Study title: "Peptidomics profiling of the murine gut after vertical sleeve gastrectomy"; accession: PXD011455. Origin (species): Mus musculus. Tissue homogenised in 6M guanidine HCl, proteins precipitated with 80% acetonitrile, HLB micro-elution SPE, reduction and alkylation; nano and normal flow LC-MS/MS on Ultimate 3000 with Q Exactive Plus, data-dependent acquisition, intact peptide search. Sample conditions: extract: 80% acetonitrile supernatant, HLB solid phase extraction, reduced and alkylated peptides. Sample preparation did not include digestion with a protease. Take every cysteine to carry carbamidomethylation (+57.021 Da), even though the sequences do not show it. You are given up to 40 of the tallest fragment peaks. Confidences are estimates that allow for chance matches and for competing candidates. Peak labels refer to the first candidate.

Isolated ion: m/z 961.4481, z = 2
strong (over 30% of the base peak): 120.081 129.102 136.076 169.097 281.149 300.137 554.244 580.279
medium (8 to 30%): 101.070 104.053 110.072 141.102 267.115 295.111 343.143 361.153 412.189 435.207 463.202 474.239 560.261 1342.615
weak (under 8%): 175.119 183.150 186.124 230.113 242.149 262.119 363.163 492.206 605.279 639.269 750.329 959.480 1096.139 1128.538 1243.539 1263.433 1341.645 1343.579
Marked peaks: 101.070: immonium Q, 104.053: immonium M, 120.081: immonium F, 136.076: immonium Y, 141.102: int(PA-CO), 169.097: int(PA), 230.113: int(TQ), 242.149: int(QI), 262.119: int(FN), 267.115: int(MY-CO), 281.149: y2, 295.111: int(MY), 300.137: int(PAM), 343.143: b3-H2O, 361.153: b3, 363.163: int(TFN), 412.189: y3, 463.202: int(PAMY), 474.239: b4, 492.206: int(ETFN), 580.279: y5, 605.279: b5, 1243.539: b10, 1342.615: b11
Call: MTQIMFETFNVPAMYV
Confidence: 0.90
Elemental formula: C88H132N18O24S3
Monoisotopic mass: 1920.8824 Da
Mass error: -0.4 ppm
Precursor neutral mass: 1920.882 Da
Stretches of unproven order: M1-Q3, F6-N10, P12-A13, Y15-V16